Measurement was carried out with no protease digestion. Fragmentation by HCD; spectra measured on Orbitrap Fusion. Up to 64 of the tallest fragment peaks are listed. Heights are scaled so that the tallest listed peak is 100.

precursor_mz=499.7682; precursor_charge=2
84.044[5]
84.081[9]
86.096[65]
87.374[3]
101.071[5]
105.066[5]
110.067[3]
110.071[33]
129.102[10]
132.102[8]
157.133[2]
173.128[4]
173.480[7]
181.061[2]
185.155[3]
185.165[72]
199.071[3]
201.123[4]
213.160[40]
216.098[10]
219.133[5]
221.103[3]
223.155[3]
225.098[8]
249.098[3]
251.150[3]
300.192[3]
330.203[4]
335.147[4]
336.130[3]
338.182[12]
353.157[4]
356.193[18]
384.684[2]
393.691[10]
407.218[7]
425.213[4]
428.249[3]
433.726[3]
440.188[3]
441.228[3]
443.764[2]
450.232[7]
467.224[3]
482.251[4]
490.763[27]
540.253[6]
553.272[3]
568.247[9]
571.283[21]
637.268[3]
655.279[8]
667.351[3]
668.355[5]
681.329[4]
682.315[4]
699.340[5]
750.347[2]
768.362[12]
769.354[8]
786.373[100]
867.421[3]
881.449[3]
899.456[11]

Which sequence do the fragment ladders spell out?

The neutral mass is 997.522 Da for the 2+ precursor at m/z 499.7682.

From the C-terminus, the y series, with water plus one proton (19.018) as its origin:
y1 132.102: +113.084 = L/I
y2 219.133: +87.031 = S
y3 356.193: +137.060 = H
y5 571.283: +215.090 = a gap that could be N + T, or Q + S
y6 699.340: +128.057 = Q
y7 786.373: +87.033 = S
y8 899.456: +113.083 = L/I
Mass difference, last y ion to MH+: 99.07 = V

Reading the b ions from the N-terminus, with a proton (1.007) as the start:
b2 213.160: +212.153 = a gap that could be L/I + V
b3 300.192: +87.032 = S
b4 428.249: +128.057 = Q

Putting the steps together: VLSQ[215.090]HSL. This is not a full sequence. Mass does not tell L from I, so L stands for either.

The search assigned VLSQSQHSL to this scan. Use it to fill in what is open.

215.090: SQ, 215.091 by calculation
Its calculated mass is 997.519 Da, and the precursor gives 997.522.

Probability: 0.99
Ions assigned:
ion	m/z
y7	786.373
a2	185.165
immonium L/I	86.096
b2	213.160
immonium H	110.071
parent-H2O 2+	490.763
y5	571.283
y3	356.193
y7-H2O	768.362
y3-H2O	338.182
y8	899.456
int SQ	216.098
y7 2+	393.691
int HS	225.098
y1	132.102
y7-NH3	769.354
y8 2+	450.232
y6	699.340
y2	219.133
immonium Q	101.071
immonium Q-NH3	84.044
y2-H2O	201.123
b8-H2O 2+	425.213
y6-H2O	681.329
int SQH-H2O	335.147
int SQH	353.157
y6-NH3	682.315
b3	300.192
y5-H2O	553.272
int SQHS	440.188
y4-NH3	467.224
y8-H2O	881.449
y8-H2O 2+	441.228
b4	428.249
y7-H2O 2+	384.684